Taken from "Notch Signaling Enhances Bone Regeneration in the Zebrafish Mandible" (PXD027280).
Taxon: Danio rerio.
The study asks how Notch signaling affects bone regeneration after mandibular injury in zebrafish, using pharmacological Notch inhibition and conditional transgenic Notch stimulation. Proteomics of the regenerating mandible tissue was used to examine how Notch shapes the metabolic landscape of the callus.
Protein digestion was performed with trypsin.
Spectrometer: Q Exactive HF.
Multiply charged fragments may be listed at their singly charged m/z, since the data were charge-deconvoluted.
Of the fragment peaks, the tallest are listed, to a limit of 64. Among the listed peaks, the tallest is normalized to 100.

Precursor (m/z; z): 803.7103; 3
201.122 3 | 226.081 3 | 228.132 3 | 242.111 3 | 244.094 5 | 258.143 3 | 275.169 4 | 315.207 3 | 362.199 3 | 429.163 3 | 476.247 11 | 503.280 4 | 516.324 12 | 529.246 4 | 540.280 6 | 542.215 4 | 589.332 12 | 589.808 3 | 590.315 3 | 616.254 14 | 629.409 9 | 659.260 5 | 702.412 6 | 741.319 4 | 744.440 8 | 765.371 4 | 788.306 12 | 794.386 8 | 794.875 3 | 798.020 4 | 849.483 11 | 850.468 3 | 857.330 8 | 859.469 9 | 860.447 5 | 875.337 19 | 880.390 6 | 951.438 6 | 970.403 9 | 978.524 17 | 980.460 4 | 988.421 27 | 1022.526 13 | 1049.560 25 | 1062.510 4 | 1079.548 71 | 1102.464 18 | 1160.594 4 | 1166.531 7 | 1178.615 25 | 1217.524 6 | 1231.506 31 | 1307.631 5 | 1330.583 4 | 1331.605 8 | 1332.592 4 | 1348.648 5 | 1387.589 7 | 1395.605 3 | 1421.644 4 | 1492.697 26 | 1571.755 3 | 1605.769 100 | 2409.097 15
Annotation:
ion	m/z
y5+	516.324
y6+	629.409
y6++	315.207
y7+	744.440
y8+	859.469
y9+	1022.526
y10+	1079.548
y10++	540.280
y11+	1178.615
y11++	589.808
b5+	659.260
b6+	788.306
b7+	875.337
b8+	988.421
b9+	1102.464
b10+	1231.506
b10++	616.254
b11+	1330.583
b12+	1387.589
y11-H2O+	1160.594
b7-H2O+	857.330
b7-H2O++	429.163
b8-H2O+	970.403
precursor-NH3+++	798.020
internal SL	201.122
internal NE-H2O	226.081
internal LN	228.132
internal NE	244.094
y11++ 13C	590.315
Best candidate: REDEEESLNEVGYDDIGGVRK
Confidence: 0.99
Molecular formula: C99H157N29O41
Calculated mass: 2408.1092 Da
Mass error: -0.0 ppm
Matched intensity: 50%
Bonds covered: 12 of 20
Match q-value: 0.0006
Protein match: Transitional endoplasmic reticulum ATPase (vcp, Q7ZU99)
Residues: 191-211
Measured neutral mass: 2408.109 Da
Residues the ladder does not order: R1-E5, G17-K21